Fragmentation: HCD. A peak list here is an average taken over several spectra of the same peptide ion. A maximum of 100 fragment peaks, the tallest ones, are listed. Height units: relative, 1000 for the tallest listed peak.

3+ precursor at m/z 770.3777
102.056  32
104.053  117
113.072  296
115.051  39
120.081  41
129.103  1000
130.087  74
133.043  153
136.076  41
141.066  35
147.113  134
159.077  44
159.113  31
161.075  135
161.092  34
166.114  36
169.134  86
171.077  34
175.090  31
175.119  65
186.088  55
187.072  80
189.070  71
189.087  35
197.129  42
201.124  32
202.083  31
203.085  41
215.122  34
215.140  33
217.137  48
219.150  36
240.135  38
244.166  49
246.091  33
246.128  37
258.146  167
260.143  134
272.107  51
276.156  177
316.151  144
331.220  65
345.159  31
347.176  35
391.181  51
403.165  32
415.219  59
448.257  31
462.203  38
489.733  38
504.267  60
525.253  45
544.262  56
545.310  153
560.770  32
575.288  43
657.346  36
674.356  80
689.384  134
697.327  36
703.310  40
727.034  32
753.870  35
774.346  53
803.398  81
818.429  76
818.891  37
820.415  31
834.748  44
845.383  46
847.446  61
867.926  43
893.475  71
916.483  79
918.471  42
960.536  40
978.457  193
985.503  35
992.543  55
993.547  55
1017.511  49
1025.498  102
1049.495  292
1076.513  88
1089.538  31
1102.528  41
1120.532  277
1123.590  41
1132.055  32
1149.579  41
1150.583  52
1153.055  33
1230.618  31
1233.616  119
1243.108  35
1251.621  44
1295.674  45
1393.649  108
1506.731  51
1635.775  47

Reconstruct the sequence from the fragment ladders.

Since the precursor at m/z 770.3777 has charge 3+, its neutral mass is 2308.111 Da.

We read the y series from the C-terminus, starting from water plus a proton (19.018):
y1 147.113: +128.095 = K
y2 276.156: +129.043 = E
y3 391.181: +115.025 = D
y4 504.267: +113.086 = L/I
y6 689.384: +185.117 = perhaps G + K (order unknown)
y7 818.429: +129.045 = E
y 978.457: +160.028 = perhaps C + G (order unknown)
y 1049.495: +71.038 = A
y 1120.532: +71.037 = A
y 1233.616: +113.084 = L/I
y 1393.649: +160.033 = perhaps C + G (order unknown)
y 1506.731: +113.082 = L/I
y 1635.775: +129.044 = E
Between the last y ion and the whole peptide (MH+): 673.34 = residues not identified by this step

b series, read from the N-terminus, beginning at a proton (1.007):
b2 260.143: +259.136 = perhaps K + M (order unknown)
b3 347.176: +87.033 = S
b4 462.203: +115.027 = D
b5 575.288: +113.085 = L/I
b6 674.356: +99.068 = V
b7 803.398: +129.042 = E
b8 916.483: +113.085 = L/I
b 1076.513: +160.030 = perhaps C + G (order unknown)

These singly charged ions give only part of the sequence: <259.136>SDLVEL<160.030>LAA<160.028>E<185.117>LDEK. Mass does not tell L from I, so L stands for either.

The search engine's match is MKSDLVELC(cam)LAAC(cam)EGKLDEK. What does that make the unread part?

MK weighs 259.135, for the gap of 259.136.
C(cam) weighs 160.031, for the gap of 160.030.
C(cam) weighs 160.031, for the gap of 160.028.
GK weighs 185.116, for the gap of 185.117.
The peptide's calculated mass is 2308.111 Da.

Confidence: 0.99
Fragment assignments: 129.103 (y1-H2O+), 1049.495 (y9+), 1120.532 (y10+), 978.457 (y8+), 276.156 (y2+), 258.146 (y2-H2O+), 133.043 (immonium C(cam)), 316.151 (internal-SDL), 260.143 (b2+), 689.384 (y6+), 147.113 (y1+), 1233.616 (y11+), 104.053 (immonium M), 1393.649 (y12+), 1025.498 (y18++), 1076.513 (b9+), 803.398 (b7+), 674.356 (b6+), 187.072 (internal-EG), 916.483 (b8+), 818.429 (y7+), 130.087 (y1-NH3+), 504.267 (y4+), 415.219 (internal-SDLV), 1506.731 (y13+), 391.181 (y3+), 1635.775 (y14+), 525.253 (y9++), 159.077 (internal-EG-CO), 867.926 (y15++), 575.288 (b5+), 1102.528 (y10-H2O+), 489.733 (y8++), 462.203 (b4+), 697.327 (y12++), 753.870 (y13++), 347.176 (b3+), 403.165 (internal-ELC(cam)), 560.770 (y10++), 102.056 (immonium E), 1089.538 (y19++), 345.159 (internal-C(cam)LA)